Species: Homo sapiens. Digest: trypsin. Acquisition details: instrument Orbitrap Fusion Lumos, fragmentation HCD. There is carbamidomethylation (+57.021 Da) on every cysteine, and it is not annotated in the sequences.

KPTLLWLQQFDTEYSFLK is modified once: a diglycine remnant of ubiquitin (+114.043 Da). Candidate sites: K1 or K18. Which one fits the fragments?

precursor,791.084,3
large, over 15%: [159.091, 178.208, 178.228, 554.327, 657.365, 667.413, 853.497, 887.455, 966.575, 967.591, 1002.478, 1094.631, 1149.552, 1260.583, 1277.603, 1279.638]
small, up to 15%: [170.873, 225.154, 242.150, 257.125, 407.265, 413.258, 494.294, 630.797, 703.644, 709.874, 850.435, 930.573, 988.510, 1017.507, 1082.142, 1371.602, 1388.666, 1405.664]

For b6 at 853.497, y8 at 1002.478 and y9 at 1149.552, K1 gives a match and placement on K18 gives none. The site turns out to be K1: K[+114.0429]PTLLWLQQFDTEYSFLK.

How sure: confident, 99%
Assigned peaks: 159.091 [imm W], 242.150 [int LQ], 257.125 [int QQ], 407.265 [y3], 413.258 [a3], 494.294 [y4], 554.327 [b4], 630.797 [y10-NH3++], 657.365 [y5], 667.413 [b5], 853.497 [b6], 887.455 [y7], 966.575 [b7], 1002.478 [y8], 1094.631 [b8], 1149.552 [y9], 1260.583 [y10-NH3], 1277.603 [y10], 1405.664 [y11]